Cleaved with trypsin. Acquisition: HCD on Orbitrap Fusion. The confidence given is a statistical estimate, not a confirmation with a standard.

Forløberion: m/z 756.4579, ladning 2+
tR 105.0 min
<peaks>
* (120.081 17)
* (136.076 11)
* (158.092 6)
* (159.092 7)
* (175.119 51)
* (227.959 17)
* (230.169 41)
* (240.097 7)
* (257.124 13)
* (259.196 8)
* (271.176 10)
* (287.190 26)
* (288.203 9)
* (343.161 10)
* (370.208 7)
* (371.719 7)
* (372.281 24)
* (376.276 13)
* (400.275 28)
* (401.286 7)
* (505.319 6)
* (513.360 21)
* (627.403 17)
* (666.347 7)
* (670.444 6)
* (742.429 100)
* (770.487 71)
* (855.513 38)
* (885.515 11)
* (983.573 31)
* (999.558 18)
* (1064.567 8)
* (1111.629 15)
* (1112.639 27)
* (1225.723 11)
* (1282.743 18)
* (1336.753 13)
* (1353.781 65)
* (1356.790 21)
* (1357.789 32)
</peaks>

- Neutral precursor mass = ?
  Result 1510.901 Da; calc: (m/z − 1.00728) × 2.

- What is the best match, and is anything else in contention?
  [TMT6plex]-GLLNDIQQLLR
Match confidence: very high, 99%

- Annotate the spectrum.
  b_5 = 742.429; y_6 = 770.487; y_1 = 175.119; intact tag = 230.169; b_6 = 855.513; b_7 = 983.573; b_2 = 400.275; y_9 = 1112.639; b_1 = 287.190; a_2 = 372.281; b_3 = 513.360; y_8 = 999.558; b_4 = 627.403; b_8 = 1111.629; int(QQ) = 257.124; y_7 = 885.515; y_10 = 1225.723; y_2-NH3 = 271.176; int(LND) = 343.161; y_2 = 288.203; a_1 = 259.196; int(IQQ) = 370.208; y_3 = 401.286; y_1-NH3 = 158.092